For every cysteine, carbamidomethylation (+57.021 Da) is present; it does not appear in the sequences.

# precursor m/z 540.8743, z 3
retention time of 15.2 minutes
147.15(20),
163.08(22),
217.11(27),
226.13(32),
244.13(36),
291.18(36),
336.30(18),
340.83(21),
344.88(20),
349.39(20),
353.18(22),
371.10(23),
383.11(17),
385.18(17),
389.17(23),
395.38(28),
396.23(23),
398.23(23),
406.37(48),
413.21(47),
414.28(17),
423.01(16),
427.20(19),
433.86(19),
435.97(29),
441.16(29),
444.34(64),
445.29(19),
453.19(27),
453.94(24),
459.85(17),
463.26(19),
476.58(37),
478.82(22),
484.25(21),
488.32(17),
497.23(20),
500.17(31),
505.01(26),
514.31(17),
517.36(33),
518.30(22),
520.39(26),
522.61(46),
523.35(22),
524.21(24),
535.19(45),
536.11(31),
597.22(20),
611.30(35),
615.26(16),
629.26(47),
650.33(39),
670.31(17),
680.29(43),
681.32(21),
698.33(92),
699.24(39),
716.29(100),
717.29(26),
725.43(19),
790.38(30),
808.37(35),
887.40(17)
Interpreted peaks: {"y2": 163.08, "y3": 291.18, "y4": 406.37, "y6": 650.33, "y8": 808.37, "y9++": 453.19, "b3": 413.21, "b5": 629.26, "b6": 716.29, "b8++": 435.97, "b4-H2O": 524.21, "b7-H2O++": 398.23, "a3": 385.18, "b3 isotope": 414.28, "b6 isotope": 717.29}
Likeliest peptide: CDHESSPGTDEDKSG - almost certain
Mods: only the fixed ones
Elemental formula: C61H93N19O31S
Theoretical neutral mass: 1619.6006 Da
Error: +0.3 ppm
Explained intensity: 29%
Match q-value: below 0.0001
Protein's organism: Mus musculus
Residues the ladder does not order: C1-H3, E4-S5, D10-E11, S14-G15

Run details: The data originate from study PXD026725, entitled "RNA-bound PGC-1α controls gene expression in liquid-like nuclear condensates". The origin of the sample is Mus musculus. The study asks how the C-terminal domain of the transcriptional coactivator PGC-1α binds RNA and assembles protein complexes in muscle cells. Recombinant His-tagged PGC-1α CTD was used to pull down interacting proteins from C2C12 myotube nuclear extracts, with or without RNase treatment, against no-bait controls; TMT proteomics was also performed. Proteins were proteolysed with trypsin. Fragment masses are of low resolution, good to about 0.5 m/z.